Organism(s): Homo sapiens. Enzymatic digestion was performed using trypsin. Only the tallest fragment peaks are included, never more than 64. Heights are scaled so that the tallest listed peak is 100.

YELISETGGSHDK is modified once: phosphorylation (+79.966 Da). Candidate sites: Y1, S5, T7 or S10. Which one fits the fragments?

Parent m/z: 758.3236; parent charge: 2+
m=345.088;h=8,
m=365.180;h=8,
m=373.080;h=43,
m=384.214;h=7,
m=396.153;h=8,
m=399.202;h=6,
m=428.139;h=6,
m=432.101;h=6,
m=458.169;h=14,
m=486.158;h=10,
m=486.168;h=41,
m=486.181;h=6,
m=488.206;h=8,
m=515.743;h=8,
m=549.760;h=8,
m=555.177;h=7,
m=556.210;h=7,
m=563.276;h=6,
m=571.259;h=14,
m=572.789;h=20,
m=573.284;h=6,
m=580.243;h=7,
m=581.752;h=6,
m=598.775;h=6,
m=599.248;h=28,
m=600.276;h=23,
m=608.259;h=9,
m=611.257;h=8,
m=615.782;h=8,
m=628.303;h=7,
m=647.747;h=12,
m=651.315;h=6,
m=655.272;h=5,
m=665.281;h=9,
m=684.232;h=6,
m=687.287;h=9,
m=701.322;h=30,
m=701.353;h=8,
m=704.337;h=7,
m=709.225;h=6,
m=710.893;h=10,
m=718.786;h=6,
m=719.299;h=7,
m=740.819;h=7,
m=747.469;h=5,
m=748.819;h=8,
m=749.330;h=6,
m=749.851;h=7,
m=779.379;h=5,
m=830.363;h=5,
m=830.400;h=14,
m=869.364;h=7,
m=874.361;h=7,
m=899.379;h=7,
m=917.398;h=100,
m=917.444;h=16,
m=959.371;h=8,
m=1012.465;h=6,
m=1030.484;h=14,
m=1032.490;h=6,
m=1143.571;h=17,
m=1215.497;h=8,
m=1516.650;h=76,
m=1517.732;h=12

It is on Y1, making the peptide Y[Phospho]ELISETGGSHDK. Y1 fits b2 at 373.080, b3 at 486.168 and y9 at 917.398; the alternative, S5, fails to. Agreement with b2 at 373.080, b3 at 486.168 and y9 at 917.398 is found for Y1 but not for T7. The observation of b2 at 373.080, b3 at 486.168 and y9 at 917.398 is consistent with Y1 and inconsistent with S10.

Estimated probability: 99%
What each peak is:
y3 +HDK: 399.20
y6 +GGS: 600.28
y7 +T: 701.32
y8 +E: 830.36
y9 +S: 917.40
y10 +I: 1030.48
y10++: 515.74
y11 +L: 1143.57
b2 +Y[Phospho]E: 373.08
b3 +L: 486.17
b4 +I: 599.25
y9-H2O: 899.38
y10-H2O: 1012.47
y11-H2O++: 563.28
y12-NH3++: 628.30
a2: 345.09
a3: 458.17